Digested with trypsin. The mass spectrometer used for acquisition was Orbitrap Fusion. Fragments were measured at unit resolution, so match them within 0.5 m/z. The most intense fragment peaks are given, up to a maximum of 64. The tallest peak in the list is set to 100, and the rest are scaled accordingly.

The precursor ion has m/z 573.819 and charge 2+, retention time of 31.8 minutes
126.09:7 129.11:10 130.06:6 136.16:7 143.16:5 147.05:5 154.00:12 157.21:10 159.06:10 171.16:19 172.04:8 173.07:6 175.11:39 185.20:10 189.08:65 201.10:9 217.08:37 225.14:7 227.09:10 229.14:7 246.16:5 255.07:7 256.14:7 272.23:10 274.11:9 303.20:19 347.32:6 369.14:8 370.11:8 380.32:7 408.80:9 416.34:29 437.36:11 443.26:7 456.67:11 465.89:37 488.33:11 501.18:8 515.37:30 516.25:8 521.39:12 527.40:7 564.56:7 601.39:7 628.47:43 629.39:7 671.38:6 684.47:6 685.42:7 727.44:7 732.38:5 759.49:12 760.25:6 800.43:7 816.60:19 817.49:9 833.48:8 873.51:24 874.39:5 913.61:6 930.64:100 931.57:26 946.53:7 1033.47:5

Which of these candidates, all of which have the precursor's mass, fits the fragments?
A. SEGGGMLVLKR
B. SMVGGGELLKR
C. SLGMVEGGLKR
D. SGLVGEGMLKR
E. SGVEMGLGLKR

SEGGGMLVLKR, option A. Ion types: b and y; matched: 15 for A, 3 for B, 6 for C, 3 for D and 3 for E.

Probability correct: 0.99
Annotated peaks: 175.11 [y1], 189.08 [a2], 217.08 [b2], 246.16 [a3], 274.11 [b3], 303.20 [y2], 380.32 [y6++], 408.80 [y7++], 416.34 [y3], 437.36 [y8++], 465.89 [y9++], 501.18 [b6-H2O], 515.37 [y4], 516.25 [y4 isotope], 521.39 [y10-H2O++], 628.47 [y5], 629.39 [y5 isotope], 759.49 [y6], 816.60 [y7], 817.49 [y7 isotope], 873.51 [y8], 874.39 [y8 isotope], 913.61 [y9-NH3], 930.64 [y9], 931.57 [y9 isotope]